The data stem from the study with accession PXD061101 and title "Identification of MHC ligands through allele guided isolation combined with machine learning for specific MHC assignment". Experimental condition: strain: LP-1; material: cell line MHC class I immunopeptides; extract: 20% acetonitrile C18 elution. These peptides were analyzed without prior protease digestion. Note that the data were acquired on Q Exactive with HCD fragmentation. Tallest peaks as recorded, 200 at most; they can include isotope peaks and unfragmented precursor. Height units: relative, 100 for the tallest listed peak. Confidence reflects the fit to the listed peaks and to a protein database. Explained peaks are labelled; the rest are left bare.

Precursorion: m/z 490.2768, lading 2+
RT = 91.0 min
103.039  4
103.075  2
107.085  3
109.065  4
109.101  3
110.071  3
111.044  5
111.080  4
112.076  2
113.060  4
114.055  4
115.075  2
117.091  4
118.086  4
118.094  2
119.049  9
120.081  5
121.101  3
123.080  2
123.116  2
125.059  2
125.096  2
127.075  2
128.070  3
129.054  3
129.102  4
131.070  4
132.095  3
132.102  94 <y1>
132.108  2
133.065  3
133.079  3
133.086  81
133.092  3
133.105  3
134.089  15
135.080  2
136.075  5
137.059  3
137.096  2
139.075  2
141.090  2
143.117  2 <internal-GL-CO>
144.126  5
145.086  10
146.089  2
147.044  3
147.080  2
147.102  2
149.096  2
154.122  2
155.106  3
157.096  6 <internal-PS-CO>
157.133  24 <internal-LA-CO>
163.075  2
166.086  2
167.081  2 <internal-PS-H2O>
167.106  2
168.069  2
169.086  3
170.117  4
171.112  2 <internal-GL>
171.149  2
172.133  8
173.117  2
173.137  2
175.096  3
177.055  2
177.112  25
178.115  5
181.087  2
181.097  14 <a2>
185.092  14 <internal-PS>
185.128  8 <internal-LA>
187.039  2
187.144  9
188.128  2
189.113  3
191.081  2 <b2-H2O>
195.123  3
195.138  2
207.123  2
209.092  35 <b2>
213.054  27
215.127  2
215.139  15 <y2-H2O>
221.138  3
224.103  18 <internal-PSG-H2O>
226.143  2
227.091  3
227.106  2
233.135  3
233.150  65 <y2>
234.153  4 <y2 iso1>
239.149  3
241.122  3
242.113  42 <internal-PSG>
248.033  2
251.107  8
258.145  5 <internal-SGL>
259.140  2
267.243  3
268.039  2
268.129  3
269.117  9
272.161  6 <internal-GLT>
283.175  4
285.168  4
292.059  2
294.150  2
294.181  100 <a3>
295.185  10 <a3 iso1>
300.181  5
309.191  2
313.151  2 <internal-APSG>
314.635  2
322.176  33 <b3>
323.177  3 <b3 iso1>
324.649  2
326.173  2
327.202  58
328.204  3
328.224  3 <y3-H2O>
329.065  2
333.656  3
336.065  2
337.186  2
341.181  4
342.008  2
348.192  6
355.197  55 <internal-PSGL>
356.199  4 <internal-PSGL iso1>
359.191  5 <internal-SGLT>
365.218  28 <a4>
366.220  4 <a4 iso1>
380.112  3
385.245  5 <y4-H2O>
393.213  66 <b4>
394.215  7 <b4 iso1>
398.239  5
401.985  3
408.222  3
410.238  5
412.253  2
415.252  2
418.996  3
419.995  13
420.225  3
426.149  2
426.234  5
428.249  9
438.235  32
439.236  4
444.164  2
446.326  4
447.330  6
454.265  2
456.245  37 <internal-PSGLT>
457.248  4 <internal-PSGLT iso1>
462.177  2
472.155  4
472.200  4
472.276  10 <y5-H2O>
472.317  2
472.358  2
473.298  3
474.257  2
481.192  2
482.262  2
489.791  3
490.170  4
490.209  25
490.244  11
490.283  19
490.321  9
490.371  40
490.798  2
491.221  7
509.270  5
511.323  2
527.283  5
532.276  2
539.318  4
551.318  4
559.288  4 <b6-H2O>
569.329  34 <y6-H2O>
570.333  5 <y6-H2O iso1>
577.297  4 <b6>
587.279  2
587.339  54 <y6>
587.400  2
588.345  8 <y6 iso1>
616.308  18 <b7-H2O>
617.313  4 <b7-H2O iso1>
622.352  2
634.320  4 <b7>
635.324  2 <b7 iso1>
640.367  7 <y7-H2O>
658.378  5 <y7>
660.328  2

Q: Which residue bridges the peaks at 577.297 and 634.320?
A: A gap of 57.023 fits glycine (G), residue mass 57.021.

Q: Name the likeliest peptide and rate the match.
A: (pyro)-QPLAPSGLTL 99%

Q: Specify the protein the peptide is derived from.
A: Rhomboid domain-containing protein 2 (RHBDD2, Q6NTF9), residues 41 to 50.

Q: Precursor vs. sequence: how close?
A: Theoretical m/z = 490.2766, thus error = +0.5 ppm.

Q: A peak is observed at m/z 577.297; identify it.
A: That's b6 at m/z 577.297, in other words the first 6 residues (QPLAPS), charge 1+.

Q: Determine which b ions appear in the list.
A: b2, b3, b4, b6 and b7.